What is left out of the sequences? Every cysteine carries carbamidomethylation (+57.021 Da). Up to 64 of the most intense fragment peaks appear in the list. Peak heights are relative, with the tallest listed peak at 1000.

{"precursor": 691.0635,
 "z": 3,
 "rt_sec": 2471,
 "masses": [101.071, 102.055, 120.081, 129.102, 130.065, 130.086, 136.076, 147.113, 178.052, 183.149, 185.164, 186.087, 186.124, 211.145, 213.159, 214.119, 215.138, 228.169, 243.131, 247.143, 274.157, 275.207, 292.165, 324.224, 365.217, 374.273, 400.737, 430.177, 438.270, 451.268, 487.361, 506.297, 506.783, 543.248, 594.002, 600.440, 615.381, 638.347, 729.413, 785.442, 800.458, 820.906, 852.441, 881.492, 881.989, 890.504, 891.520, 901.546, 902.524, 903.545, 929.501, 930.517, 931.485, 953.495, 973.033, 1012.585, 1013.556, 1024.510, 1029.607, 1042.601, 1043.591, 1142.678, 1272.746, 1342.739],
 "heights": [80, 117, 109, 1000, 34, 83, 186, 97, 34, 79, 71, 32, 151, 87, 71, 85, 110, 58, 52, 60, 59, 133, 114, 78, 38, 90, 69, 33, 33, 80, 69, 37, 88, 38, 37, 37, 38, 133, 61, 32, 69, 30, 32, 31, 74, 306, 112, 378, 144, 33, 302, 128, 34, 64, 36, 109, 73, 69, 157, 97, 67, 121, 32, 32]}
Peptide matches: {"KYPLLNAEIQGDELIVKK": "confident"}
Molecular formula: C95H159N23O28 | Calculated monoisotopic mass: 2070.1725 Da | Precursor error: -1.8 ppm | Species: Bacillus subtilis | Residues the ladder does not order: K1-Y2, P3-L4, G11-E13
Explained peaks: 147.11: y1, 275.21: y2, 374.27: y3, 487.36: y4, 600.44: y5, 901.55: y8, 451.27: y8²⁺, 1029.61: y9, 1142.68: y10, 1342.74: y12, 785.44: y14²⁺, 890.50: y16²⁺, 292.17: b2, 615.38: b5, 365.22: b6²⁺, 800.46: b7, 400.74: b7²⁺, 929.50: b8, 1042.60: b9, 129.10: y1-H2O, 130.09: y1-NH3, 1012.59: y9-NH3, 506.30: y9-H2O²⁺, 506.78: y9-NH3²⁺, 881.49: y16-H2O²⁺, 881.99: y16-NH3²⁺, 274.16: b2-H2O, 183.15: int. PL-CO, 185.16: int. IV-CO, 186.09: int. NA, 211.15: int. PL, 213.16: int. IV, 215.14: int. EI-CO, 228.17: int. VK, 243.13: int. EI, 324.22: int. PLL, 438.27: int. PLLN, 638.35: int. PLLNAE, 101.07: immonium Q, 102.06: immonium E, 136.08: immonium Y

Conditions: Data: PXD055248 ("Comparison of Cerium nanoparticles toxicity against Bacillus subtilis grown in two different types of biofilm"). Sample origin: Bacillus subtilis. Sample details: strain: NCIB3610. Protease used: trypsin. Spectra were acquired on Q Exactive.